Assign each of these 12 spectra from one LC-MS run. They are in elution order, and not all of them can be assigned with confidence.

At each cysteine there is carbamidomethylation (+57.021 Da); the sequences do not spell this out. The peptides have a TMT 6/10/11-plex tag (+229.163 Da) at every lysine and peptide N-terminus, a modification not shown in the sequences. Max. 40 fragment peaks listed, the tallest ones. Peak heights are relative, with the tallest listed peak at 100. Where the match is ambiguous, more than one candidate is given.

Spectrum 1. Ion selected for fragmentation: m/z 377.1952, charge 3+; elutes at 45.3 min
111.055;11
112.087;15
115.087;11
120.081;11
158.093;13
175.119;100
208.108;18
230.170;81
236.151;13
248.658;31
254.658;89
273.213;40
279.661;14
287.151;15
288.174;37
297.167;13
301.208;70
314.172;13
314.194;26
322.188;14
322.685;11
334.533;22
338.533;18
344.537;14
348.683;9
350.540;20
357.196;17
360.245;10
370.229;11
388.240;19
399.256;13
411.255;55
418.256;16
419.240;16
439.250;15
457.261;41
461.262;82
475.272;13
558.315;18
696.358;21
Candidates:
1. ASS(+79.97)PFRR 0.99
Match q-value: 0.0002
Matched peaks:
111.055;11 ?
112.087;15 imm(R-NH3)
115.087;11 ?
120.081;11 imm(F)
158.093;13 y1-NH3
175.119;100 y1
208.108;18 ?
230.170;81 intact tag
236.151;13 ?
248.658;31 ?
254.658;89 ?
273.213;40 a1
279.661;14 y4-NH3 2+
287.151;15 ?
288.174;37 y4 2+
297.167;13 ?
301.208;70 b1
314.172;13 ?
314.194;26 y2-NH3
322.188;14 ?
322.685;11 y5-H3PO4 2+
334.533;22 ?
338.533;18 ?
344.537;14 parent-H3PO4 3+
348.683;9 ?
350.540;20 ?
357.196;17 ?
360.245;10 a2
370.229;11 b2-H2O
388.240;19 b2
399.256;13 ?
411.255;55 ?
418.256;16 ?
419.240;16 ?
439.250;15 ?
457.261;41 b3-H3PO4
461.262;82 y3-NH3
475.272;13 ?
558.315;18 y4-NH3
696.358;21 ?

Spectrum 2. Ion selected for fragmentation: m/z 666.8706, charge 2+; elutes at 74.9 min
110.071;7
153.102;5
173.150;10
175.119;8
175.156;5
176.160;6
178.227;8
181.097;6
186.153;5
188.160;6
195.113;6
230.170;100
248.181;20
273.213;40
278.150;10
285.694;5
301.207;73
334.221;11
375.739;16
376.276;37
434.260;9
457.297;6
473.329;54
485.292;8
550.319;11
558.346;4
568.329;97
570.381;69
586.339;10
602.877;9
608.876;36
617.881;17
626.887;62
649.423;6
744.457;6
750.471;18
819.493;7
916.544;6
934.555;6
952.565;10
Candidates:
1. APST(+79.97)PPPK 0.99
Matched peaks:
110.071;7 ?
153.102;5 ?
173.150;10 ?
175.119;8 ?
175.156;5 ?
176.160;6 ?
178.227;8 ?
181.097;6 ?
186.153;5 ?
188.160;6 ?
195.113;6 internal PP
230.170;100 intact tag
248.181;20 ?
273.213;40 a1
278.150;10 ?
285.694;5 ?
301.207;73 b1
334.221;11 y4 2+
375.739;16 y5-H3PO4 2+
376.276;37 y1
434.260;9 ?
457.297;6 a3
473.329;54 y2
485.292;8 b3
550.319;11 ?
558.346;4 ?
568.329;97 b4-H3PO4
570.381;69 y3
586.339;10 ?
602.877;9 ?
608.876;36 ?
617.881;17 parent-H3PO4 2+
626.887;62 ?
649.423;6 y4-H2O
744.457;6 ?
750.471;18 y5-H3PO4
819.493;7 ?
916.544;6 ?
934.555;6 y7-H3PO4
952.565;10 ?

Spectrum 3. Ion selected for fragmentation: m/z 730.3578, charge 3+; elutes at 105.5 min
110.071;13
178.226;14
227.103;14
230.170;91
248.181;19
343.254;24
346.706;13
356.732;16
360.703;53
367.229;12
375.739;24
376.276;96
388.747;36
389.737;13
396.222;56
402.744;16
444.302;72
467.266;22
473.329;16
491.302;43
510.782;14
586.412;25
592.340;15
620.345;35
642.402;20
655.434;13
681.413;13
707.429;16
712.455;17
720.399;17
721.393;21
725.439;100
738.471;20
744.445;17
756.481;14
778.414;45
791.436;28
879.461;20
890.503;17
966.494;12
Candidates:
1. LTPTT(+79.97)PESSSTGTEDK 0.90
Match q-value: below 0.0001
Matched peaks:
110.071;13 ?
178.226;14 ?
227.103;14 internal PE
230.170;91 intact tag
248.181;19 ?
343.254;24 b1
346.706;13 ?
356.732;16 ?
360.703;53 ?
367.229;12 ?
375.739;24 ?
376.276;96 y1
388.747;36 ?
389.737;13 ?
396.222;56 ?
402.744;16 ?
444.302;72 b2
467.266;22 ?
473.329;16 ?
491.302;43 y2
510.782;14 ?
586.412;25 ?
592.340;15 ?
620.345;35 y3
642.402;20 b4
655.434;13 ?
681.413;13 ?
707.429;16 ?
712.455;17 ?
720.399;17 ?
721.393;21 y4
725.439;100 b5-H3PO4
738.471;20 ?
744.445;17 ?
756.481;14 ?
778.414;45 y5
791.436;28 ?
879.461;20 y6
890.503;17 ?
966.494;12 y7

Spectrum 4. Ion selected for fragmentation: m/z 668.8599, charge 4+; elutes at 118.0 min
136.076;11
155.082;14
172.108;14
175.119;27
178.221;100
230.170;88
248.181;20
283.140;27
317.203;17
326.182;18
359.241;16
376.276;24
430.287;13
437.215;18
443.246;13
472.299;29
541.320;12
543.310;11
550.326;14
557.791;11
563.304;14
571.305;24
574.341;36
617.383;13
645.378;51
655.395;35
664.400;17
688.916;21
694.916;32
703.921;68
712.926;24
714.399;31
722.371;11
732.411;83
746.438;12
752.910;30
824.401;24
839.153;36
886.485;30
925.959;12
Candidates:
1. SIGSASPGPGQPPLSS(+79.97)PTRGGVK 0.75
2. SIGSASPGPGQPPLS(+79.97)SPTRGGVK 0.25
Positional isomers that this scan does not fully resolve.
Matched peaks, assuming the first:
136.076;11 ?
155.082;14 internal PG
172.108;14 ?
175.119;27 ?
178.221;100 ?
230.170;88 intact tag
248.181;20 ?
283.140;27 internal PGQ
317.203;17 b1
326.182;18 ?
359.241;16 ?
376.276;24 y1
430.287;13 b2
437.215;18 internal PGPGQ
443.246;13 ?
472.299;29 y7 2+
541.320;12 ?
543.310;11 ?
550.326;14 y9-H3PO4 2+
557.791;11 ?
563.304;14 ?
571.305;24 ?
574.341;36 b4
617.383;13 a5
645.378;51 b5
655.395;35 y11-H3PO4 2+
664.400;17 ?
688.916;21 ?
694.916;32 ?
703.921;68 y12-H3PO4 2+
712.926;24 ?
714.399;31 b6-H2O
722.371;11 ?
732.411;83 b6
746.438;12 ?
752.910;30 y12 2+
824.401;24 ?
839.153;36 ?
886.485;30 b8
925.959;12 ?

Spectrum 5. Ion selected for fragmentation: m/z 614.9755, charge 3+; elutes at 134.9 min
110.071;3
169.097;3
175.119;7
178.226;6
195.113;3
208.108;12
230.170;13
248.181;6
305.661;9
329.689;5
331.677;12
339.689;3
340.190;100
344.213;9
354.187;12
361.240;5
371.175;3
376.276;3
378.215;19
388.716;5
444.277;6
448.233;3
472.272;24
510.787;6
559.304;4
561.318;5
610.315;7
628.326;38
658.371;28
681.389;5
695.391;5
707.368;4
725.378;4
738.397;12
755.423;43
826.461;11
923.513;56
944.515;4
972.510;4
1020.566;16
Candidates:
1. NQSS(+79.97)PPPAPPLCLR 0.98
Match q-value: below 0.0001
Matched peaks:
110.071;3 ?
169.097;3 internal PA
175.119;7 y1
178.226;6 ?
195.113;3 internal PP
208.108;12 ?
230.170;13 intact tag
248.181;6 ?
305.661;9 ?
329.689;5 y5 2+
331.677;12 ?
339.689;3 ?
340.190;100 ?
344.213;9 b1
354.187;12 ?
361.240;5 ?
371.175;3 internal PLC
376.276;3 ?
378.215;19 y6 2+
388.716;5 ?
444.277;6 a2
448.233;3 y3
472.272;24 b2
510.787;6 y9 2+
559.304;4 b3
561.318;5 y4
610.315;7 ?
628.326;38 b4-H3PO4
658.371;28 y5
681.389;5 ?
695.391;5 ?
707.368;4 ?
725.378;4 b5-H3PO4
738.397;12 y6-NH3
755.423;43 y6
826.461;11 y7
923.513;56 y8
944.515;4 ?
972.510;4 ?
1020.566;16 y9

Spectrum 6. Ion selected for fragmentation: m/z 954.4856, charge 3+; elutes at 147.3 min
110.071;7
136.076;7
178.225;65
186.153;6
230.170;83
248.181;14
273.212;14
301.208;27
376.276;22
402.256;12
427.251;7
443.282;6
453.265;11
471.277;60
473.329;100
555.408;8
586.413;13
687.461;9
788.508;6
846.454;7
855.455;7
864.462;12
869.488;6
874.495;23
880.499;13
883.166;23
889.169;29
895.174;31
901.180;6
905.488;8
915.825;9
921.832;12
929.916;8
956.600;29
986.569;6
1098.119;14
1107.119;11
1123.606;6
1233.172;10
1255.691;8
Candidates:
1. ATS(+79.97)PSTLVSTGPSSRS(+79.97)PATTLPK 0.65
2. ATS(+79.97)PSTLVS(+79.97)TGPSSRSPATTLPK 0.05
3. ATS(+79.97)PSTLVSTGPSS(+79.97)RSPATTLPK 0.05
4. ATS(+79.97)PSTLVSTGPS(+79.97)SRSPATTLPK 0.05
Positional isomers that this scan does not fully resolve.
Matched peaks, assuming the first:
110.071;7 ?
136.076;7 ?
178.225;65 ?
186.153;6 ?
230.170;83 intact tag
248.181;14 ?
273.212;14 a1
301.208;27 b1
376.276;22 y1
402.256;12 b2
427.251;7 ?
443.282;6 ?
453.265;11 ?
471.277;60 b3-H3PO4
473.329;100 y2
555.408;8 ?
586.413;13 y3
687.461;9 y4
788.508;6 y5
846.454;7 ?
855.455;7 ?
864.462;12 ?
869.488;6 b7-H3PO4
874.495;23 ?
880.499;13 ?
883.166;23 ?
889.169;29 ?
895.174;31 ?
901.180;6 ?
905.488;8 ?
915.825;9 ?
921.832;12 parent-H3PO4 3+
929.916;8 ?
956.600;29 y7
986.569;6 ?
1098.119;14 y20-H3PO4 2+
1107.119;11 ?
1123.606;6 y8
1233.172;10 ?
1255.691;8 ?

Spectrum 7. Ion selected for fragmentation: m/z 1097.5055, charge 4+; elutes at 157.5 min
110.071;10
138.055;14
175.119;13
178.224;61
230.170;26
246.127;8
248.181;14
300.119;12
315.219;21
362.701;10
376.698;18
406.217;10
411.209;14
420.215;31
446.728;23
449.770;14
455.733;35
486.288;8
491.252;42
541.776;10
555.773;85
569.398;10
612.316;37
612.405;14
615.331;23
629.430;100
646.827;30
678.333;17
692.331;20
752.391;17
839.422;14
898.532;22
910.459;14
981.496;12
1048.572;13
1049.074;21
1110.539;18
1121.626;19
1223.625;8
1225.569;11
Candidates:
1. QQEHSAAELCLLETPSDITCHMEEEPGS(+79.97)PGDPKR 0.90
Matched peaks:
110.071;10 imm(H)
138.055;14 ?
175.119;13 y1
178.224;61 ?
230.170;26 intact tag
246.127;8 ?
248.181;14 ?
300.119;12 internal PSD
315.219;21 y3 2+
362.701;10 ?
376.698;18 b4 2+
406.217;10 ?
411.209;14 b5-H2O 2+
420.215;31 b5 2+
446.728;23 b6-H2O 2+
449.770;14 y6 2+
455.733;35 b6 2+
486.288;8 b2
491.252;42 b7 2+
541.776;10 ?
555.773;85 b8 2+
569.398;10 ?
612.316;37 b9 2+
612.405;14 y3-NH3
615.331;23 b3
629.430;100 y3
646.827;30 ?
678.333;17 ?
692.331;20 b10 2+
752.391;17 b4
839.422;14 b5
898.532;22 y6
910.459;14 b6
981.496;12 b7
1048.572;13 ?
1049.074;21 ?
1110.539;18 b8
1121.626;19 y9-H3PO4
1223.625;8 b9
1225.569;11 y20-H3PO4 2+

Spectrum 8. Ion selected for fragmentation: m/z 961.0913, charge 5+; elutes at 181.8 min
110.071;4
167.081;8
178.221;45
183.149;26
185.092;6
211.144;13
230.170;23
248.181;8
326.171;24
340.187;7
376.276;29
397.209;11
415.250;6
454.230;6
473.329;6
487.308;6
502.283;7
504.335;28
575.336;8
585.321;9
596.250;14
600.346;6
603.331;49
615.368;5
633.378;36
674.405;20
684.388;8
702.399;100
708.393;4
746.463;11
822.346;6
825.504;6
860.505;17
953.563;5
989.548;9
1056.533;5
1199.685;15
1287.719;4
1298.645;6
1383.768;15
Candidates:
1. GQSTVPPCTAS(+79.97)PEPVKAAEQM(+15.99)STLPIDAPSPLENLEQK 0.55
2. GQSTVPPCTASPEPVKAAEQM(+15.99)S(+79.97)TLPIDAPSPLENLEQK 0.15
3. GQSTVPPCTASPEPVKAAEQM(+15.99)ST(+79.97)LPIDAPSPLENLEQK 0.10
4. GQSTVPPCT(+79.97)ASPEPVKAAEQM(+15.99)STLPIDAPSPLENLEQK 0.05
Positional isomers that this scan does not fully resolve.
Matched peaks, assuming the first:
110.071;4 ?
167.081;8 internal PS-H2O
178.221;45 ?
183.149;26 internal LP-CO
185.092;6 internal PS
211.144;13 internal LP
230.170;23 intact tag
248.181;8 ?
326.171;24 internal EPV
340.187;7 internal PLE
376.276;29 y1
397.209;11 internal PIDA
415.250;6 b2
454.230;6 internal PLEN
473.329;6 ?
487.308;6 y2-NH3
502.283;7 b3
504.335;28 y2
575.336;8 a4
585.321;9 b4-H2O
596.250;14 ?
600.346;6 y8 2+
603.331;49 b4
615.368;5 y3-H2O
633.378;36 y3
674.405;20 a5
684.388;8 b5-H2O
702.399;100 b5
708.393;4 ?
746.463;11 y4
822.346;6 ?
825.504;6 internal PVKAAE
860.505;17 y5
953.563;5 ?
989.548;9 y6
1056.533;5 b8
1199.685;15 y8
1287.719;4 ?
1298.645;6 ?
1383.768;15 y10

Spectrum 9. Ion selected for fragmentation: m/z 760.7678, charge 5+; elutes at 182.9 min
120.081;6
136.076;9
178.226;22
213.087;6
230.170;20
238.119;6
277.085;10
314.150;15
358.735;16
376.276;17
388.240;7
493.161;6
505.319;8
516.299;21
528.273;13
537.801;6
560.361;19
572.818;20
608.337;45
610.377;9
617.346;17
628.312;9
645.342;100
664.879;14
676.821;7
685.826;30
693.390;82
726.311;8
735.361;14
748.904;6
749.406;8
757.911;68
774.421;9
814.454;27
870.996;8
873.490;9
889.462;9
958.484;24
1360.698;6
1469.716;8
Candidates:
1. ASQEPFS(+79.97)PAEDVM(+15.99)ETDLLEGLAANQDRPSK 0.99
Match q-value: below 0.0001
Matched peaks:
120.081;6 imm(F)
136.076;9 ?
178.226;22 ?
213.087;6 ?
230.170;20 intact tag
238.119;6 ?
277.085;10 internal M(+15.99)E
314.150;15 ?
358.735;16 y4 2+
376.276;17 y1
388.240;7 b2
493.161;6 internal M(+15.99)ETD
505.319;8 ?
516.299;21 b3
528.273;13 ?
537.801;6 ?
560.361;19 y3
572.818;20 y8 2+
608.337;45 y9 2+
610.377;9 ?
617.346;17 a4
628.312;9 b4-NH3
645.342;100 b4
664.879;14 y10 2+
676.821;7 ?
685.826;30 ?
693.390;82 y11 2+
726.311;8 ?
735.361;14 ?
748.904;6 y12-H2O 2+
749.406;8 y12-H2O 2+ 13C
757.911;68 y12 2+
774.421;9 ?
814.454;27 y13 2+
870.996;8 y14 2+
873.490;9 ?
889.462;9 b6
958.484;24 b7-H3PO4
1360.698;6 ?
1469.716;8 b12-H3PO4

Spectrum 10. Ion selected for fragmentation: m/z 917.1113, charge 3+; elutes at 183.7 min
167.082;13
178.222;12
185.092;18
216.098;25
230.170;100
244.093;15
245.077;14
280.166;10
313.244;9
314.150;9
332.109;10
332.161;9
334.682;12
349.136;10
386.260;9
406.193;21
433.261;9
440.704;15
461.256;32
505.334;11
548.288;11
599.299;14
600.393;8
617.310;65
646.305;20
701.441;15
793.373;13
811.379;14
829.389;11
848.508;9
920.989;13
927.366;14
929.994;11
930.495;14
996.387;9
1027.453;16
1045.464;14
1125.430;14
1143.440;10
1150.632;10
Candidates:
1. SGSSS(+79.97)PDSEITELKFPSISQD 0.90
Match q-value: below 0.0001
Matched peaks:
167.082;13 internal PS-H2O
178.222;12 ?
185.092;18 internal PS
216.098;25 internal SQ
230.170;100 intact tag
244.093;15 y2-H2O
245.077;14 y2-NH3
280.166;10 ?
313.244;9 ?
314.150;9 internal FPS-H2O
332.109;10 y3-NH3
332.161;9 internal FPS
334.682;12 ?
349.136;10 y3
386.260;9 ?
406.193;21 ?
433.261;9 a3
440.704;15 ?
461.256;32 b3
505.334;11 internal KF
548.288;11 b4
599.299;14 ?
600.393;8 internal ELK
617.310;65 b5-H3PO4
646.305;20 y6
701.441;15 internal TELK
793.373;13 y7
811.379;14 ?
829.389;11 b7-H3PO4
848.508;9 ?
920.989;13 ?
927.366;14 b7
929.994;11 b14-H3PO4 2+
930.495;14 b14-H3PO4 2+ 13C
996.387;9 b8-H2O
1027.453;16 ?
1045.464;14 b9-H3PO4
1125.430;14 b9-H2O
1143.440;10 b9
1150.632;10 y8

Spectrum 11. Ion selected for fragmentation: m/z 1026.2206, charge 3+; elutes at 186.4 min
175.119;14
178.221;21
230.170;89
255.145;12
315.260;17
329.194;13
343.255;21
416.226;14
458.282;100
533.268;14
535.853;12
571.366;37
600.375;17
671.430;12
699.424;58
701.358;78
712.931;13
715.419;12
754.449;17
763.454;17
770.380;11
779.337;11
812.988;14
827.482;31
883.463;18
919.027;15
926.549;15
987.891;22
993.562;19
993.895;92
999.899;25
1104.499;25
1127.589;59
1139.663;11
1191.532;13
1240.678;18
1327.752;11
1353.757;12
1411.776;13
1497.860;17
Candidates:
1. LDLQQGQDLLQGLSKLS(+79.97)PSTSGPR 0.98
Matched peaks:
175.119;14 y1
178.221;21 ?
230.170;89 intact tag
255.145;12 y2-NH3
315.260;17 a1
329.194;13 y3
343.255;21 b1
416.226;14 y4
458.282;100 b2
533.268;14 ?
535.853;12 ?
571.366;37 b3
600.375;17 ?
671.430;12 a4
699.424;58 b4
701.358;78 y7
712.931;13 ?
715.419;12 ?
754.449;17 ?
763.454;17 ?
770.380;11 y8-H3PO4
779.337;11 ?
812.988;14 ?
827.482;31 b5
883.463;18 y9-H3PO4
919.027;15 ?
926.549;15 y16-H3PO4 2+
987.891;22 ?
993.562;19 parent-H3PO4 3+
993.895;92 ?
999.899;25 ?
1104.499;25 ?
1127.589;59 b8
1139.663;11 b17-H3PO4 2+
1191.532;13 ?
1240.678;18 b9
1327.752;11 y11-H3PO4
1353.757;12 b10
1411.776;13 ?
1497.860;17 y13-H3PO4

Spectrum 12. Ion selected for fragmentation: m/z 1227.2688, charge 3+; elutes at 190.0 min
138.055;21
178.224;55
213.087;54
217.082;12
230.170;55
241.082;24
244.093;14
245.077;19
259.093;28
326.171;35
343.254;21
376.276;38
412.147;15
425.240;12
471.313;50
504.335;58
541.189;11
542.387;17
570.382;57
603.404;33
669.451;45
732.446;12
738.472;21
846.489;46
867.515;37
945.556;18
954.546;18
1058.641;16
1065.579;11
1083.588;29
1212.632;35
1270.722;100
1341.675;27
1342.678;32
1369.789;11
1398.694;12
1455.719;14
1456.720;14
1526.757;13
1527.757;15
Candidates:
1. LQVVS(+79.97)ESEEEGGADEEEALVPDIVNEVQK 0.75
2. LQVVSES(+79.97)EEEGGADEEEALVPDIVNEVQK 0.20
Positional isomers that this scan does not fully resolve.
Matched peaks, assuming the first:
138.055;21 ?
178.224;55 ?
213.087;54 internal PD
217.082;12 internal ES
230.170;55 intact tag
241.082;24 internal EE-H2O
244.093;14 internal NE
245.077;19 internal DE
259.093;28 internal EE
326.171;35 internal PDI
343.254;21 b1
376.276;38 y1
412.147;15 ?
425.240;12 internal LVPD
471.313;50 b2
504.335;58 y2
541.189;11 ?
542.387;17 a3
570.382;57 b3
603.404;33 y3
669.451;45 b4
732.446;12 y4
738.472;21 b5-H3PO4
846.489;46 y5
867.515;37 b6-H3PO4
945.556;18 y6
954.546;18 b7-H3PO4
1058.641;16 y7
1065.579;11 ?
1083.588;29 b8-H3PO4
1212.632;35 b9-H3PO4
1270.722;100 y9
1341.675;27 b10-H3PO4
1342.678;32 b10-H3PO4 13C
1369.789;11 y10
1398.694;12 b11-H3PO4
1455.719;14 b12-H3PO4
1456.720;14 b12-H3PO4 13C
1526.757;13 b13-H3PO4
1527.757;15 b13-H3PO4 13C

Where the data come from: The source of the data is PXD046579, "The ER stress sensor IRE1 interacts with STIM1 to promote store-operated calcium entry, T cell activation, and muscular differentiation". The sample was prepared from Mus musculus. Protease: trypsin. Fragmentation was carried out by HCD, with Orbitrap Fusion Lumos as the instrument.